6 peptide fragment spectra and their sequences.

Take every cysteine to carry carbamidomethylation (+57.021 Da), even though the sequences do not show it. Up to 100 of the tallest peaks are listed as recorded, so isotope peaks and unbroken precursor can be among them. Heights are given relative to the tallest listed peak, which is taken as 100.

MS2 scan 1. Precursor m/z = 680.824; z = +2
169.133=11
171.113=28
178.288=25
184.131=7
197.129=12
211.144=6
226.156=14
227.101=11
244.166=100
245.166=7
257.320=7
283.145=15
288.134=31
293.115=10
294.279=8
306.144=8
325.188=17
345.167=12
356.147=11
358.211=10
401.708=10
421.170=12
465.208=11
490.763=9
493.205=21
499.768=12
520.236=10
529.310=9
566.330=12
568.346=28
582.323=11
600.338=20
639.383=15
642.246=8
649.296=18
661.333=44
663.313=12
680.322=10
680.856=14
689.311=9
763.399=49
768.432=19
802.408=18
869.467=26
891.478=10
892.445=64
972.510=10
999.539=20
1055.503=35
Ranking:
1. ASFYEYADAVPK 0.90
Molecular formula: C64H89N13O20
Matched intensity: 38%
Cleavages seen: 5 of 11
Peak identities: 226.156 y2-H2O | 244.166 y2 | 288.134 b3-H2O | 306.144 b3 | 421.170 YADA internal | 582.323 y6-H2O | 600.338 y6 | 763.399 y7 | 892.445 y8 | 1055.503 y9

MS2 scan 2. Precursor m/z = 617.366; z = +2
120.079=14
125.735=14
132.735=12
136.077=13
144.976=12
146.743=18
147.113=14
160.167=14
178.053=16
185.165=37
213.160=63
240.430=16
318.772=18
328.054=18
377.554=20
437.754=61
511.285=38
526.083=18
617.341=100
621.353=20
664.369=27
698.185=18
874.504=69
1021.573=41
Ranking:
1. VLFPIKEYPK 0.90
Molecular formula: C62H96N12O14
Matched intensity: 55%
Cleavages seen: 4 of 9
Protein match: QKR58E-1 (qkr58E-1, O44435)
Residues: 117-126
Peak identities: 120.079 F immonium | 136.077 Y immonium | 147.113 y1 | 185.165 a2 | 213.160 b2 | 437.754 y7 2+ | 511.285 y8 2+ | 664.369 y5 | 874.504 y7 | 1021.573 y8

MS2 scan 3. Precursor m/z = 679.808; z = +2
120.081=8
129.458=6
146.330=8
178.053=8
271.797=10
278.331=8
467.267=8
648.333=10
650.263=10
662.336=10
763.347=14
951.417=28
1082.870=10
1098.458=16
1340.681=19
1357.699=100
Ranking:
1. FIM(+15.99)STLEDCAR 0.90
Molecular formula: C56H91N15O20S2
Matched intensity: 28%
Cleavages seen: 4 of 10
Protein match: N-alpha-acetyltransferase 40 (Naa40, Q9VAI4)
Residues: 141-151
Peak identities: 120.081 F immonium | 650.263 y5 | 763.347 y6 | 951.417 y8 | 1098.458 y9

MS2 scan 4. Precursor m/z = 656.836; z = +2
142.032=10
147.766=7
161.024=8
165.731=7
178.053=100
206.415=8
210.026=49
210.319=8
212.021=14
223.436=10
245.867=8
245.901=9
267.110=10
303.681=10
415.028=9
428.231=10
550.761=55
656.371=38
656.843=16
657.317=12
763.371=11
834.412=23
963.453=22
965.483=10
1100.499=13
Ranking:
1. LVHEAFEQPSR 0.90
Molecular formula: C58H89N17O18
Matched intensity: 26%
Cleavages seen: 4 of 10
Protein match: Coatomer subunit epsilon (epsilonCOP, Q9Y0Y5)
Residues: 78-88
Peak identities: 550.761 y9 2+ | 763.371 y6 | 834.412 y7 | 963.453 y8 | 1100.499 y9

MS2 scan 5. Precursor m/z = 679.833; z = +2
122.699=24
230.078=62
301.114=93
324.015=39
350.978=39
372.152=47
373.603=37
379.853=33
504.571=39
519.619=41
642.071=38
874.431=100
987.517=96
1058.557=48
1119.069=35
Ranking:
1. NDAALFTFGSTSK 0.90
Molecular formula: C60H91N15O21
Matched intensity: 58%
Cleavages seen: 4 of 12
Peak identities: 230.078 b2 | 301.114 b3 | 372.152 b4 | 874.431 y8 | 987.517 y9 | 1058.557 y10

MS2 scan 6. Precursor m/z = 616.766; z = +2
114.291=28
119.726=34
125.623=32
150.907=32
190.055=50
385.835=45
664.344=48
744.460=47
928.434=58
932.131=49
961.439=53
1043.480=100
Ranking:
1. (+42.01)-M(+15.99)DTYLFDGGR 0.90
Molecular formula: C53H77N13O19S
Matched intensity: 44%
Cleavages seen: 3 of 9
Protein match: GH11341p (Rpn5, Q9V3Z4)
Residues: 1-10
Peak identities: 190.055 b1 | 664.344 y6 | 928.434 y8 | 1043.480 y9

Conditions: Sample species: Drosophila melanogaster. The study identifies proteins that bind Vha68-3 in Drosophila S2 cells. HA-tagged Vha68-3 was expressed and immunoprecipitated with anti-HA beads, and bound proteins were identified by label-free LC-MS/MS and compared with a control immunoprecipitation. Recorded for this sample: strain: S2 cell line; material: cells; extract: anti-HA immunoprecipitate, in-gel digest. Peptides were generated by digestion with trypsin. Spectrometer: Orbitrap Fusion Lumos. Peaks come from MaxQuant's processed lists, in which most multiply charged fragments are given as 1+.